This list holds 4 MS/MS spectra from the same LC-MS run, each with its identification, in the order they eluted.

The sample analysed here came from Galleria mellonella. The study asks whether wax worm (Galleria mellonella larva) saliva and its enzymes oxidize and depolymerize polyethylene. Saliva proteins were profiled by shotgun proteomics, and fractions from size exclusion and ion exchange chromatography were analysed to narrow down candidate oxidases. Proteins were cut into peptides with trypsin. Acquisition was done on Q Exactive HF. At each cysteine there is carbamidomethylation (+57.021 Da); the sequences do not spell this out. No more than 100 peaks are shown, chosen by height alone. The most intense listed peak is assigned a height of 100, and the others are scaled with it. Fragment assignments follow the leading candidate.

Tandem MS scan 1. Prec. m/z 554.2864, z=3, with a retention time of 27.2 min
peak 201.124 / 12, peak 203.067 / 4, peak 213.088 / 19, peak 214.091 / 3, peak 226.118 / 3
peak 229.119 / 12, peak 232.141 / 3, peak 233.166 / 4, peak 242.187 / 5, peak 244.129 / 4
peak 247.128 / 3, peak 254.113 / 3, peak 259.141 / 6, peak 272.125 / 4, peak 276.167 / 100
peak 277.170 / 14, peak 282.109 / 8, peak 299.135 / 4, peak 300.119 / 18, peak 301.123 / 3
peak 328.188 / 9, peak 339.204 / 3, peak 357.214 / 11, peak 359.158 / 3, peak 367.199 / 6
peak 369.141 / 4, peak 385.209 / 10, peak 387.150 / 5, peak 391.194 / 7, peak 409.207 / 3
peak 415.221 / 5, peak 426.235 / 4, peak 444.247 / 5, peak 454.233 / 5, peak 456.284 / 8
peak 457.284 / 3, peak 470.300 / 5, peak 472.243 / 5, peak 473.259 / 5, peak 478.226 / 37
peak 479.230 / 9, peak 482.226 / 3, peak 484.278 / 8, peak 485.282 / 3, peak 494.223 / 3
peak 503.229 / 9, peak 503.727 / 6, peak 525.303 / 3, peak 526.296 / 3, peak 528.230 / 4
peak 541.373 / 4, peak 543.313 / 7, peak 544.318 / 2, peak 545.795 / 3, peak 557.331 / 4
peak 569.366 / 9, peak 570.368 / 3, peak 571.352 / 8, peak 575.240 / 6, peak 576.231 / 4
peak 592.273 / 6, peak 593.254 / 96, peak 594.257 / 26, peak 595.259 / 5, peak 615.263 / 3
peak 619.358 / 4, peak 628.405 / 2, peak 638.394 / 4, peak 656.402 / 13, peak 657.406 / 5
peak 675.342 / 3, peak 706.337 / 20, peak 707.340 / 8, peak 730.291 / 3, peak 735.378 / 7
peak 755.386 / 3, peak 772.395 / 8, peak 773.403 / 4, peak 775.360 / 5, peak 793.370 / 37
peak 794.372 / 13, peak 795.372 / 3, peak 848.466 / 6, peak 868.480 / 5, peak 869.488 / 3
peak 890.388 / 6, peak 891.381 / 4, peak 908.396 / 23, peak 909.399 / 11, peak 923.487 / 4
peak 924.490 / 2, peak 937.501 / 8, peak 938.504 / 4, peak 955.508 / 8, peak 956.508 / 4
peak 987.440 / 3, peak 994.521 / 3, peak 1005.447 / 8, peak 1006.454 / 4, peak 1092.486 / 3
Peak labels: 276.167 (y2) | 391.194 (y3) | 478.226 (y4) | 593.254 (y5) | 706.337 (y6) | 793.370 (y7) | 908.396 (y8) | 1005.447 (y9) | 503.229 (y9^2) | 1092.486 (y10) | 242.187 (b2) | 357.214 (b3) | 470.300 (b4) | 569.366 (b5) | 656.402 (b6) | 868.480 (b8) | 955.508 (b9) | 259.141 (y2-17) | 575.240 (y5-18) | 576.231 (y5-17) | 775.360 (y7-18) | 890.388 (y8-18) | 987.440 (y9-18) | 494.223 (y9-18^2) | 339.204 (b3-18) | 638.394 (b6-18) | 937.501 (b9-18) | 541.373 (a5) | 628.405 (a6) | 201.124 (int SL) | 203.067 (int N(deam)S) | 213.088 (int PN(deam)) | 229.119 (int DL) | 244.129 (int KD) | 282.109 (int SPN(deam)-18) | 300.119 (int SPN(deam)) | 328.188 (int DLV) | 387.150 (int SPN(deam)S) | 415.221 (int DLVS) | 456.284 (int KDLV) | 528.230 (int PN(deam)SLD) | 615.263 (int PN(deam)SLDS) | 214.091 (int PN(deam) iso1) | 277.170 (y2 iso1) | 301.123 (int SPN(deam) iso1) | 457.284 (int KDLV iso1) | 479.230 (y4 iso1) | 503.727 (y9^2 iso1) | 570.368 (b5 iso1) | 594.257 (y5 iso1) | 595.259 (y5 iso2) | 657.406 (b6 iso1) | 707.340 (y6 iso1) | 794.372 (y7 iso1) | 795.372 (y7 iso2) | 869.488 (b8 iso1) | 909.399 (y8 iso1) | 938.504 (b9-18 iso1) | 956.508 (b9 iso1) | 1006.454 (y9 iso1)
ID: IKDLVSPN(deam)SLDSDTR (very high, 99%)

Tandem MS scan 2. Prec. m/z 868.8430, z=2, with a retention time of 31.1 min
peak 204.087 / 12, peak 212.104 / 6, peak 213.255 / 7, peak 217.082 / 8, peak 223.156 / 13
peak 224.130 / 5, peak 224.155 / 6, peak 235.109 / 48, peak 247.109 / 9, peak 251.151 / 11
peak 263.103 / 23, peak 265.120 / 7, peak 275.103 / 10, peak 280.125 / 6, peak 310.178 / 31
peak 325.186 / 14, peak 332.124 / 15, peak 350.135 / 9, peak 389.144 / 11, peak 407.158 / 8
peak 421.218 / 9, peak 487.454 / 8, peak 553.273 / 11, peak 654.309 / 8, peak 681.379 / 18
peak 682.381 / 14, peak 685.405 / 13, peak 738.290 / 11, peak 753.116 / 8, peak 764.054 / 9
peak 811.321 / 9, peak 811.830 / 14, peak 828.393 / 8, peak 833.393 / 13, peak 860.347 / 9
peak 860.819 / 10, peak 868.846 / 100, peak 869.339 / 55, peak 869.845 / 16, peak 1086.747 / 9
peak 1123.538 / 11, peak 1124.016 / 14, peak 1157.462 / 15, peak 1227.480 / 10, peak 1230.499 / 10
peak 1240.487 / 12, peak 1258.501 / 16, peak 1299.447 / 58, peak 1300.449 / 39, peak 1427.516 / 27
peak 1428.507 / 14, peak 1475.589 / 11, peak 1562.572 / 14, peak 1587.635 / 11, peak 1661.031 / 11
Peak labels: 310.178 (y2) | 1157.462 (y9) | 1258.501 (y10) | 811.321 (y13^2) | 263.103 (b2) | 350.135 (b3) | 1299.447 (b11) | 1427.516 (b12) | 1240.487 (y10-18) | 332.124 (b3-18) | 235.109 (a2) | 868.846 (precursor^2) | 217.082 (int SE) | 247.109 (int YT-18) | 265.120 (int YT) | 811.830 (y13^2 iso1) | 1300.449 (b11 iso1) | 1428.507 (b12 iso1)
ID: DFSETSCAYTDQYK with a sodium ion in place of a proton (+21.982 Da) (unlocalised) (high, 90%)

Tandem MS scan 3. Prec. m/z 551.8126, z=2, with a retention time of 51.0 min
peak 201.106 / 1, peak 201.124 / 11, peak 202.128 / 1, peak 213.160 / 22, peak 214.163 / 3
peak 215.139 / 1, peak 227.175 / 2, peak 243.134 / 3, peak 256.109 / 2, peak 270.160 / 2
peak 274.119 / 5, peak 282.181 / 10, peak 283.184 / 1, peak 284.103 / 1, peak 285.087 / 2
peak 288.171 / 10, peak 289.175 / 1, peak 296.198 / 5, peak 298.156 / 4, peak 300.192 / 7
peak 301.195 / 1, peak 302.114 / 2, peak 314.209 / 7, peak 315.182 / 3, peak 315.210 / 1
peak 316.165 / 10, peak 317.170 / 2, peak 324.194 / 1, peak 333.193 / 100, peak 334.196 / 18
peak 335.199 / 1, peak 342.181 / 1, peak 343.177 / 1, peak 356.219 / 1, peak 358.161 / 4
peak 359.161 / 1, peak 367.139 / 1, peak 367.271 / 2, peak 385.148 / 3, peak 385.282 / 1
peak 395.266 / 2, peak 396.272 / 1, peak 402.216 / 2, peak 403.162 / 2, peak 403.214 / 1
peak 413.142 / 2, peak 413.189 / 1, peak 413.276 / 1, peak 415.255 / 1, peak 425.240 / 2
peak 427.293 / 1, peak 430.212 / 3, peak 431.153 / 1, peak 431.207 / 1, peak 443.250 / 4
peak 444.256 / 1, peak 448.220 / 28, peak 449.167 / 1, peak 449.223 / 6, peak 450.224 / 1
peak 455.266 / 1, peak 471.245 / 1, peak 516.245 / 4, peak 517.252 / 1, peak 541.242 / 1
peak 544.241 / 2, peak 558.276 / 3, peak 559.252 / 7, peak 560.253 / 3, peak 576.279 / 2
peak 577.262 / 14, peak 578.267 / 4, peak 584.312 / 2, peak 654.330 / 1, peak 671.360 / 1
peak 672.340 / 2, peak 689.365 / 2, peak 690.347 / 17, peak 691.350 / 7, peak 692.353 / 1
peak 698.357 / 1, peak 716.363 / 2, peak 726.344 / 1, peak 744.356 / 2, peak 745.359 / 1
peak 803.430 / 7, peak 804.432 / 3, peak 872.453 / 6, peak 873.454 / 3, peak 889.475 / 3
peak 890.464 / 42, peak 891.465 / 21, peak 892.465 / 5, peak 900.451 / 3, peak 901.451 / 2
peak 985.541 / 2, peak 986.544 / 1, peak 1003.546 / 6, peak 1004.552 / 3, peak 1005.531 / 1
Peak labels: 333.193 (y2) | 448.220 (y3) | 577.262 (y4) | 690.347 (y5) | 803.430 (y6) | 402.216 (y6^2) | 890.464 (y7) | 1003.546 (y8) | 213.160 (b2) | 300.192 (b3) | 413.276 (b4) | 315.182 (y2-18) | 316.165 (y2-17) | 430.212 (y3-18) | 559.252 (y4-18) | 672.340 (y5-18) | 872.453 (y7-18) | 985.541 (y8-18) | 282.181 (b3-18) | 395.266 (b4-18) | 385.282 (a4) | 201.124 (int LS) | 215.139 (int LE-28) | 227.175 (int LL) | 243.134 (int LE) | 274.119 (int N(deam)W-28) | 296.198 (int LSL-18) | 302.114 (int N(deam)W) | 314.209 (int LSL) | 356.219 (int LLE) | 358.161 (int LEN(deam)) | 427.293 (int LSLL) | 443.250 (int SLLE) | 471.245 (int LLEN(deam)) | 544.241 (int LEN(deam)W) | 202.128 (int LS iso1) | 214.163 (b2 iso1) | 283.184 (b3-18 iso1) | 301.195 (b3 iso1) | 315.210 (int LSL iso1) | 317.170 (y2-17 iso1) | 334.196 (y2 iso1) | 335.199 (y2 iso2) | 359.161 (int LEN(deam) iso1) | 396.272 (b4-18 iso1) | 444.256 (int SLLE iso1) | 449.223 (y3 iso1) | 450.224 (y3 iso2) | 560.253 (y4-18 iso1) | 578.267 (y4 iso1) | 691.350 (y5 iso1) | 692.353 (y5 iso2) | 804.432 (y6 iso1) | 873.454 (y7-18 iso1) | 891.465 (y7 iso1) | 892.465 (y7 iso2) | 986.544 (y8-18 iso1) | 1004.552 (y8 iso1)
ID: VLSLLEN(deam)WK (very high, 99%)

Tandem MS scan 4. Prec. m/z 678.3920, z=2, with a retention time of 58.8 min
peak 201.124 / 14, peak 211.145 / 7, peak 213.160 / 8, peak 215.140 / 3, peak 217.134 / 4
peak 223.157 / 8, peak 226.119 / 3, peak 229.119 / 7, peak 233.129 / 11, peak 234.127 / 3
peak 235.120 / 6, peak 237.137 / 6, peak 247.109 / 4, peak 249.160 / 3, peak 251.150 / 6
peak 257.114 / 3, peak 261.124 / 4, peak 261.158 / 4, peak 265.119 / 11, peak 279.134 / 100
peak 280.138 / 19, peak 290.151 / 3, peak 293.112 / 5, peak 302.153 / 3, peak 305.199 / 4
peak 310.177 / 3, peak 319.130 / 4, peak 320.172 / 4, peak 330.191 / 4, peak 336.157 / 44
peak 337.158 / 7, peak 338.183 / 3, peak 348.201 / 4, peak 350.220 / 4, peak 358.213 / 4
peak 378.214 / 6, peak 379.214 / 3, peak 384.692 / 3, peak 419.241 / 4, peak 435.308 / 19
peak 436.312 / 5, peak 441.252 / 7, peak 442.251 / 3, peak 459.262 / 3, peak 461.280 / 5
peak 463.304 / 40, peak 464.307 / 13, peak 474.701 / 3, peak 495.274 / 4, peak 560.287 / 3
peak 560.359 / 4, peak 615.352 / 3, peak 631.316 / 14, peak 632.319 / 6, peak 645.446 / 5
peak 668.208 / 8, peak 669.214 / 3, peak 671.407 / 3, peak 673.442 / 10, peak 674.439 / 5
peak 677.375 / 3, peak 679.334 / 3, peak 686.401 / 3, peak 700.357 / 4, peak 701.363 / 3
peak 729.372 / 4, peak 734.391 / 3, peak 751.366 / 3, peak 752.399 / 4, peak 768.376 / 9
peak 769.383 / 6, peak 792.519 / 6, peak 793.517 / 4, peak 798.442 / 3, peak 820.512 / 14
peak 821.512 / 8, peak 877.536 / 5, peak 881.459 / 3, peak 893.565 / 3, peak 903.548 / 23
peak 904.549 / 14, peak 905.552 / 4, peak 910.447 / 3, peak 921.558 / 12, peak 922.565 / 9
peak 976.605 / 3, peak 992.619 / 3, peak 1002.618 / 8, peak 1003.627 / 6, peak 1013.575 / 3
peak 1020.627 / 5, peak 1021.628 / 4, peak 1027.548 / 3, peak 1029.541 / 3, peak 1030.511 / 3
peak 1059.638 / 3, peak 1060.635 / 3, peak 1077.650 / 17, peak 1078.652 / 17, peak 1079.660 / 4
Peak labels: 279.134 (y2) | 336.157 (y3) | 213.160 (b2) | 463.304 (b4) | 560.359 (b5) | 673.442 (b6) | 820.512 (b7) | 921.558 (b8) | 461.280 (b8^2) | 1020.627 (b9) | 1077.650 (b10) | 261.124 (y2-18) | 903.548 (b8-18) | 1002.618 (b9-18) | 1059.638 (b10-18) | 435.308 (a4) | 645.446 (a6) | 792.519 (a7) | 893.565 (a8) | 201.124 (int TV) | 211.145 (int PL) | 223.157 (int IH-28) | 235.120 (int HP) | 251.150 (int IH) | 348.201 (int IHP) | 350.220 (int VIH) | 358.213 (int PLF) | 459.262 (int PLFT) | 495.274 (int HPLF) | 615.352 (int PLFTVG) | 280.138 (y2 iso1) | 337.158 (y3 iso1) | 436.312 (a4 iso1) | 464.307 (b4 iso1) | 793.517 (a7 iso1) | 821.512 (b7 iso1) | 904.549 (b8-18 iso1) | 905.552 (b8-18 iso2) | 922.565 (b8 iso1) | 1003.627 (b9-18 iso1) | 1021.628 (b9 iso1) | 1060.635 (b10-18 iso1) | 1078.652 (b10 iso1) | 1079.660 (b10 iso2)
ID: LVIHPLFTVGPY (very high, 98%)